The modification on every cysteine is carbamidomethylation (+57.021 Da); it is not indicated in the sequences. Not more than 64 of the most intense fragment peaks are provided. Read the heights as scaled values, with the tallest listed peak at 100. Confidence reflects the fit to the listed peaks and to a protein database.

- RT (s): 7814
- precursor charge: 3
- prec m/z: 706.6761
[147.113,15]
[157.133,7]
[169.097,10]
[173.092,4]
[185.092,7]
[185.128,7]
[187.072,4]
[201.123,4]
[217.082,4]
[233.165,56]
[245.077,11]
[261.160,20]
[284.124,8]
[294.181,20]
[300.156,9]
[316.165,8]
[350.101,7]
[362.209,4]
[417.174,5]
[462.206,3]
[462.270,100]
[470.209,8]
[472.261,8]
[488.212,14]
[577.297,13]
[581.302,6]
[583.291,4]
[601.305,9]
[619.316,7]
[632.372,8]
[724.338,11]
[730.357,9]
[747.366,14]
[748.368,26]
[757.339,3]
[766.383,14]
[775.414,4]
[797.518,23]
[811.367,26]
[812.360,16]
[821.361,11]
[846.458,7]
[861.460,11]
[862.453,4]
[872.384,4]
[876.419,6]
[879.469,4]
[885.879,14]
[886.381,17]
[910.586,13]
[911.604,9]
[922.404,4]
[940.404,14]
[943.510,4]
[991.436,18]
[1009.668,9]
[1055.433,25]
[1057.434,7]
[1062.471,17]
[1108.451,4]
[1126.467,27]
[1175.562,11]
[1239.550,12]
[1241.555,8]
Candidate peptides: {"FITTMTAILADESM[Oxidation]DPAFK": "confident"}
Modified residues: oxidation on M14; Formula: C94H148N20O31S2; Monoisotopic mass: 2117.0061 Da; Intensity explained: 69%; Cleavages seen: 13 of 18; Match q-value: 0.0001; Protein's organism: Bdellovibrio bacteriovorus; Neutral mass: 2117.006 Da
Fragment matches:
- 462.270: y4
- 233.165: a2
- 1126.467: y10
- 811.367: y7
- 748.368: b7-H2O
- 1055.433: y9
- 294.181: y2
- 261.160: b2
- 991.436: y9-CH4SO
- 1062.471: y10-CH4SO
- 147.113: y1
- 747.366: y7-CH4SO
- 940.404: y8
- 766.383: b7
- 577.297: y5
- 1239.550: y11
- 245.077: int DE
- 861.460: b8-H2O
- 724.338: y6
- 1175.562: y11-CH4SO
- 169.097: int PA
- 300.156: int LAD
- 316.165: int PAF
- 284.124: int DPA
- 185.128: int AI
- 157.133: int AI-CO
- 350.101: int SM[Oxidation]D
- 879.469: b8
- 362.209: b3
- 217.082: int ES
- 1108.451: y10-H2O
- 173.092: int TA
- 922.404: y8-H2O
- 187.072: int AD

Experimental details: Sample conditions: organism: Bdellovibrio bacteriovorus; material: cells; extract: whole cell extract; method: Q Exactive, HCD, 120 min gradient. The protein sample was treated with trypsin for digestion. Fragmented using HCD.